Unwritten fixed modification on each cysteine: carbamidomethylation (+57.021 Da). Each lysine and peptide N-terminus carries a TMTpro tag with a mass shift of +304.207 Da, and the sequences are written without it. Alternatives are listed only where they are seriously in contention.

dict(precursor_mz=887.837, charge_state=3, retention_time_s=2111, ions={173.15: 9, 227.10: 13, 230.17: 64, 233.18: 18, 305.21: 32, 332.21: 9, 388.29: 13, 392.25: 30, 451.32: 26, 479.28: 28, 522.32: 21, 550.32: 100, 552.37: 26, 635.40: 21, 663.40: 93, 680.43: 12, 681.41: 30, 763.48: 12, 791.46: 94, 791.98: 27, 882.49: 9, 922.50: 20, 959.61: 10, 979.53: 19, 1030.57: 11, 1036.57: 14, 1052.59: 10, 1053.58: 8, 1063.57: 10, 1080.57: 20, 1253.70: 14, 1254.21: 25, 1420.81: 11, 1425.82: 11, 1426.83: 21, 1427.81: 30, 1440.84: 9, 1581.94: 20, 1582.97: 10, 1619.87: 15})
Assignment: SSAIQMGTPELEKETK
Confidence: 0.99
Mods: only the fixed ones
Elemental formula: C97[13C]21H200N22[15N]6O37S
Matched intensity: 62%
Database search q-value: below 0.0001
Protein match: A-kinase anchor protein 5 (Akap5, D3YVF0)
Organism: Mus musculus
Stretches of unproven order: P9-K13
Labelled peaks:
451.32: y1
552.37: y2
681.41: y3
1581.94: y8
392.25: b1
479.28: b2
550.32: b3
663.40: b4
791.46: b5
922.50: b6
979.53: b7
1080.57: b8
332.21: y3-H2O(2+)
522.32: a3
635.40: a4
227.10: int. PE
305.21: tag ion

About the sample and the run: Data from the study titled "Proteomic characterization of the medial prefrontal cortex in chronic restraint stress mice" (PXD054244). Organism(s): Mus musculus. The sample: material: medial prefrontal cortex. Protease used: trypsin. The experiment used Orbitrap Fusion Lumos as its mass spectrometer.